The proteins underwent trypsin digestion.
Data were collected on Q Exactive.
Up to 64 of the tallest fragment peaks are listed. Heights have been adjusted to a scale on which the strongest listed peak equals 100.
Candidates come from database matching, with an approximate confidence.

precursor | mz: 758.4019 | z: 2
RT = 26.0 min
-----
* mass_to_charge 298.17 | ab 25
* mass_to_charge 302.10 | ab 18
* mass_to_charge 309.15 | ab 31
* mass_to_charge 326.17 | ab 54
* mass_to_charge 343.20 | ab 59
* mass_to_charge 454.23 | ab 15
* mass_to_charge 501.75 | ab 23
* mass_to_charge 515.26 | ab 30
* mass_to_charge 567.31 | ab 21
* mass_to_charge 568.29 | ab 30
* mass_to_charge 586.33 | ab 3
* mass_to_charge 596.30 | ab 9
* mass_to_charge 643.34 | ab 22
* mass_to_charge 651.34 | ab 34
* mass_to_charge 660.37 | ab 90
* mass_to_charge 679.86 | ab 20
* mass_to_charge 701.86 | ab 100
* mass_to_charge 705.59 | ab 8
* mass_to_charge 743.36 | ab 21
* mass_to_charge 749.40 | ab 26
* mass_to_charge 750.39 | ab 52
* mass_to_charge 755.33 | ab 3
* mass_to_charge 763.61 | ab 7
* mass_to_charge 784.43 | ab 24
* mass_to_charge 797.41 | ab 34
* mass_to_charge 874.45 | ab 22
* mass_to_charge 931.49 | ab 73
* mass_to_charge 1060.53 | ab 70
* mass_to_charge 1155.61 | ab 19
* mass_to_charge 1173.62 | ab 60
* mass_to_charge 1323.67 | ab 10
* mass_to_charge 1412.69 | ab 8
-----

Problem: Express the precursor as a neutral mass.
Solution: 1514.789 Da, i.e. (m/z − 1.00728) × 2.

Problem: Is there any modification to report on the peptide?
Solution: The answer is no.

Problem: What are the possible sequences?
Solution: ITQLEGDVKDLER
Estimated probability: 99%
Other candidates: none found

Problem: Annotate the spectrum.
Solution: int EGD (302.10); b3-NH3 (326.17); b3 (343.20); y4-NH3 (515.26); b5-H2O (567.31); b5-NH3 (568.29); y5-NH3 (643.34); y11(2+) (651.34); y5 (660.37); y12(2+) (701.86); p-H2O(2+) (749.40); y7 (874.45); y8 (931.49); y9 (1060.53); y10-H2O (1155.61); y10 (1173.62); b12-H2O (1323.67)

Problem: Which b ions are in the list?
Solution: b3.

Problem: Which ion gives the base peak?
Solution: The m/z 701.86 peak is y12(2+), meaning the last 12 residues (TQLEGDVKDLER), charge 2+.

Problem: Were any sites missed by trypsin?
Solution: 1, C-terminal to K9.